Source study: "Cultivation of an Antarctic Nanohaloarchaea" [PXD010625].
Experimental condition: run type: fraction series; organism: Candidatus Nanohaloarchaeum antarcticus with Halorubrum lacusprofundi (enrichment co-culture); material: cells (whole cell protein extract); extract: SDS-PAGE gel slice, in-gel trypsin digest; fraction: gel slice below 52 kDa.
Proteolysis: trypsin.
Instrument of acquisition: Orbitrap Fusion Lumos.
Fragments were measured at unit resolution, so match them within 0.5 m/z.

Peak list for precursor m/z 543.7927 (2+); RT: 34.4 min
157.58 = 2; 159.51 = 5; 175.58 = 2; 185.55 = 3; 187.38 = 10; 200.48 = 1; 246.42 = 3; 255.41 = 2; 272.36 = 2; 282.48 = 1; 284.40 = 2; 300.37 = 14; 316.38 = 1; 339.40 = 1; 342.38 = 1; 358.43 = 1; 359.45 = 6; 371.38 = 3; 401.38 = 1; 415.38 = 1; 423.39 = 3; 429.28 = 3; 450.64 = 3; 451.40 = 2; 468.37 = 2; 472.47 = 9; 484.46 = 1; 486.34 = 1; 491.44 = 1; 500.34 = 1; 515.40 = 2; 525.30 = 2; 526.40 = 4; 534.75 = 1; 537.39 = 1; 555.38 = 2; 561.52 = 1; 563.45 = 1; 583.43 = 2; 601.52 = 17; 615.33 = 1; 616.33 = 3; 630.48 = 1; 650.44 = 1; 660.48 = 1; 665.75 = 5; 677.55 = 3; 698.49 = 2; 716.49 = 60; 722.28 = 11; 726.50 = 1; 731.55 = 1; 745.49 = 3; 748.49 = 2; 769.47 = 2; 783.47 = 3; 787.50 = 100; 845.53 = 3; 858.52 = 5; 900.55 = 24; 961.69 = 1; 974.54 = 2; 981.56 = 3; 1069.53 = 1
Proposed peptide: DALADELLAR
Estimated confidence: 99%
PTMs: none; Precursor mass error: -0.8 ppm; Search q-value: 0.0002; Measured neutral mass: 1085.571 Da; Order not fixed by the main ion series: D1-A2, A9-R10
Labelled peaks:
157.58 = 2 = none; 159.51 = 5 = none; 175.58 = 2 = none; 185.55 = 3 = none; 187.38 = 10 = b2; 200.48 = 1 = none; 246.42 = 3 = y2; 255.41 = 2 = none; 272.36 = 2 = a3; 282.48 = 1 = none; 284.40 = 2 = none; 300.37 = 14 = b3; 316.38 = 1 = none; 339.40 = 1 = none; 342.38 = 1 = none; 358.43 = 1 = none; 359.45 = 6 = y3; 371.38 = 3 = b4; 401.38 = 1 = none; 415.38 = 1 = none; 423.39 = 3 = none; 429.28 = 3 = none; 450.64 = 3 = none; 451.40 = 2 = none; 468.37 = 2 = none; 472.47 = 9 = y4; 484.46 = 1 = none; 486.34 = 1 = none; 491.44 = 1 = none; 500.34 = 1 = none; 515.40 = 2 = none; 525.30 = 2 = none; 526.40 = 4 = none; 534.75 = 1 = none; 537.39 = 1 = none; 555.38 = 2 = none; 561.52 = 1 = none; 563.45 = 1 = none; 583.43 = 2 = none; 601.52 = 17 = y5; 615.33 = 1 = none; 616.33 = 3 = none; 630.48 = 1 = none; 650.44 = 1 = none; 660.48 = 1 = none; 665.75 = 5 = none; 677.55 = 3 = none; 698.49 = 2 = y6-H2O; 716.49 = 60 = y6; 722.28 = 11 = none; 726.50 = 1 = none; 731.55 = 1 = none; 745.49 = 3 = none; 748.49 = 2 = none; 769.47 = 2 = y7-H2O; 783.47 = 3 = none; 787.50 = 100 = y7; 845.53 = 3 = none; 858.52 = 5 = none; 900.55 = 24 = y8; 961.69 = 1 = none; 974.54 = 2 = none; 981.56 = 3 = none; 1069.53 = 1 = none